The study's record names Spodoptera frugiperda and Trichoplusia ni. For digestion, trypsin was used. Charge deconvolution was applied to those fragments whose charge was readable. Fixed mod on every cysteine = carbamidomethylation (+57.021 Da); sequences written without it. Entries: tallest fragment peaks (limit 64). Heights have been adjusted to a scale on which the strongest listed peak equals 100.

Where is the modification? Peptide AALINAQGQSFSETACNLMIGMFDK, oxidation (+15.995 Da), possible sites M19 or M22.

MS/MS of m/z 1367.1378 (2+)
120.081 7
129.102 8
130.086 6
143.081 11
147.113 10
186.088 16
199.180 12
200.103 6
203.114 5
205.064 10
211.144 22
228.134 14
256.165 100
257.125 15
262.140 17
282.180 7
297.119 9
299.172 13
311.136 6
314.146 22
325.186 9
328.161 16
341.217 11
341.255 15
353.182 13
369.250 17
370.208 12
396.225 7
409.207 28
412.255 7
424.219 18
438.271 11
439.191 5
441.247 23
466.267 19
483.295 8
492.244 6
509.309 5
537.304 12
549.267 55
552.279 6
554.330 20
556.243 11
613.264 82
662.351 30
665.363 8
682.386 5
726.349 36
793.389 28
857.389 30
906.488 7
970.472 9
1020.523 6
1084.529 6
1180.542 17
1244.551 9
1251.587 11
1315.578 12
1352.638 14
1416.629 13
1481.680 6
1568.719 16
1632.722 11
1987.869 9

The site is M22, that is, AALINAQGQSFSETACNLMIGM[+15.9949]FDK. Take y_4 at 556.243, y_5 at 613.264 and y_6 at 726.349: this evidence fits M22 and not M19.

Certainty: near certain, 99%
Ion assignments:
120.08 F immonium
129.10 y_1-H2O
130.09 y_1-NH3
143.08 b_2
147.11 y_1
186.09 int. NA
200.10 int. AQ
205.06 int. GM[+15.9949]
228.13 int. IN
256.17 b_3
257.13 int. AQG
262.14 y_2
299.17 int. INA
314.15 int. NAQ
341.22 int. LIN
341.26 a_4
369.25 b_4
409.21 y_3
412.26 int. ALIN
466.27 b_5-NH3
483.30 b_5
492.24 y_4-CH4SO
537.30 b_6-NH3
549.27 y_5-CH4SO
554.33 b_6
556.24 y_4
613.26 y_5
662.35 y_6-CH4SO
665.36 b_7-NH3
682.39 b_7
726.35 y_6
793.39 y_7-CH4SO
857.39 y_7
970.47 y_8
1020.52 y_9-CH4SO
1180.54 y_10-CH4SO
1244.55 y_10
1251.59 y_11-CH4SO
1315.58 y_11
1352.64 y_12-CH4SO
1416.63 y_12
1481.68 y_13-CH4SO